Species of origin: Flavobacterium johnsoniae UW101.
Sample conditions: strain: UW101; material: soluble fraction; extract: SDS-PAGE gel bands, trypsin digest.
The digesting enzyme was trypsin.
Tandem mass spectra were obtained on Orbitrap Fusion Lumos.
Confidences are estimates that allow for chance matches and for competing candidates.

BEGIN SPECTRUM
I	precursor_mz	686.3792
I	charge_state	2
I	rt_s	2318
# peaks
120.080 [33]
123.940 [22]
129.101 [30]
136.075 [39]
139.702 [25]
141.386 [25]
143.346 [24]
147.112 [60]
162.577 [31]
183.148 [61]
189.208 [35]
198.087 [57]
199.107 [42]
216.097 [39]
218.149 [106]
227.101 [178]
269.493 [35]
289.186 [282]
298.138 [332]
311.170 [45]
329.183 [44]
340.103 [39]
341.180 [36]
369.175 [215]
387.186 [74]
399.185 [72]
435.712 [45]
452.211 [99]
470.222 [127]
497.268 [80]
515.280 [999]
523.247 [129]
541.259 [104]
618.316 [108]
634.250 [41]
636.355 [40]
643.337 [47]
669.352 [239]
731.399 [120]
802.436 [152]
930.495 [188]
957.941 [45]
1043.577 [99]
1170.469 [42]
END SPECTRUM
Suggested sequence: QSILQALAEQSR(+28.03) [fairly high, 85%]; something unlisted [very low, 15%]
Modified residues: dimethylation on R12
Elemental formula: C58H102N18O20
Monoisotopic mass: 1370.7518 Da
Precursor error: -5.8 ppm
Protein match: RNA polymerase, sigma 70 subunit, RpoD family (Fjoh_1433, A5FK06)
Location: 112-123
Species: Flavobacterium johnsoniae
Stretches of unproven order: Q1-S2, A8-R12
Peaks accounted for: b2-H2O 198.087, b2 216.097, b3-H2O 311.170, b3 329.183, y5 618.316, y6 731.399, y7 802.436, y8 930.495, y9 1043.577